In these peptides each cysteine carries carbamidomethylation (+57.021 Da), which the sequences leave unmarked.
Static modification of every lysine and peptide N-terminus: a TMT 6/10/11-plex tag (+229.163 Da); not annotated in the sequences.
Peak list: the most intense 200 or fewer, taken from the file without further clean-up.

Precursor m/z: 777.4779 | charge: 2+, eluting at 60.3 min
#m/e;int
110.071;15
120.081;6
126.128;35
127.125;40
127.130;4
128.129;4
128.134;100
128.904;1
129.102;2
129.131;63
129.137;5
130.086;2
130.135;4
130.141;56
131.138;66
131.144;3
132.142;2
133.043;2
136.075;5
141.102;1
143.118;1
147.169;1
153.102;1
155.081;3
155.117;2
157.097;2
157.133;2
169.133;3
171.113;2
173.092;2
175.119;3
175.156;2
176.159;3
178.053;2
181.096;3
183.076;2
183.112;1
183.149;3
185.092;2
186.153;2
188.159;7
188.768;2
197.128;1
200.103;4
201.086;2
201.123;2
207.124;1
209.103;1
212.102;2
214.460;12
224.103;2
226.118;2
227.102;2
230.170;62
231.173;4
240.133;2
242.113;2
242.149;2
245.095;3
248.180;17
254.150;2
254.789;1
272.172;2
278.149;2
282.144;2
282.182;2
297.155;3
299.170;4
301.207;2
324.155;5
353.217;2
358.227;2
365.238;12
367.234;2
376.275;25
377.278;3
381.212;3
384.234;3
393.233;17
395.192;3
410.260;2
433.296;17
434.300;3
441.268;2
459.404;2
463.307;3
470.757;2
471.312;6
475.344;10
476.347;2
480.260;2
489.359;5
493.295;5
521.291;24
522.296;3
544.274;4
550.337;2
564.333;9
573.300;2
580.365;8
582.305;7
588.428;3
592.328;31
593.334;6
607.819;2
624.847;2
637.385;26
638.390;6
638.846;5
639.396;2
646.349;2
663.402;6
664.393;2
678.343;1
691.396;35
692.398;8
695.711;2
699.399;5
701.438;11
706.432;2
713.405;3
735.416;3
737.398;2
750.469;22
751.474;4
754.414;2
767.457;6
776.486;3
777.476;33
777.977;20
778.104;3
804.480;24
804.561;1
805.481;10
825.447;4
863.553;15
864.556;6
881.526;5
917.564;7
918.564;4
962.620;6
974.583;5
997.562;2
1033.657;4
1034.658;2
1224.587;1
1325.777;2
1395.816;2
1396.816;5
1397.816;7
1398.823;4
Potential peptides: {"YQAVIIGFGK": "confident"}
Formula: C69[13C]8H122N14[15N]2O17 | Monoisotopic mass: 1552.9383 Da | Explained intensity: 75% | Bonds covered: 9 of 9 | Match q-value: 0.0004 | Order not shown by the fragments: none
Assigned peaks: y1 = 376.275, y2 = 433.296, y3 = 580.365, y4 = 637.385, y5 = 750.469, y6 = 863.553, y7 = 962.620, y8 = 1033.657, b1 = 393.233, b2 = 521.291, b3 = 592.328, b4 = 691.396, b5 = 804.480, b6 = 917.564, b7 = 974.583, a1 = 365.238, a2 = 493.295, a3 = 564.333, a4 = 663.402, a5 = 776.486, precursor++ = 777.476, internal-AV-CO = 143.118, internal-AV = 171.113, internal-QA = 200.103, internal-QAV = 299.170, immonium F = 120.081, immonium Y = 136.075, tag ion = 230.170, tag reporter = 126.128, tag reporter = 127.125, tag reporter = 127.130, tag reporter = 128.129, tag reporter = 128.134, tag reporter = 129.131, tag reporter = 129.137, tag reporter = 130.135, tag reporter = 130.141, tag reporter = 131.138, tag reporter = 131.144, tag reporter isotope = 132.142, tag ion isotope = 231.173, y1 isotope = 377.278, y2 isotope = 434.300, b2 isotope = 522.296, b3 isotope = 593.334, y4 isotope = 638.390, y4 2nd isotope = 639.396, b4 isotope = 692.398, y5 isotope = 751.474, precursor++ isotope = 777.977, b5 isotope = 805.481, y6 isotope = 864.556, b6 isotope = 918.564, y8 isotope = 1034.658
Looks chimeric with: AGLPAQVMIDFSHANSSK/3 at m/z 777.76, with b2 = 358.227, y2 = 463.307, b3 = 471.312, y3 = 550.337, y5 = 735.416, b6 = 767.457, b8 = 997.562

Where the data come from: Enzyme used for proteolysis: trypsin.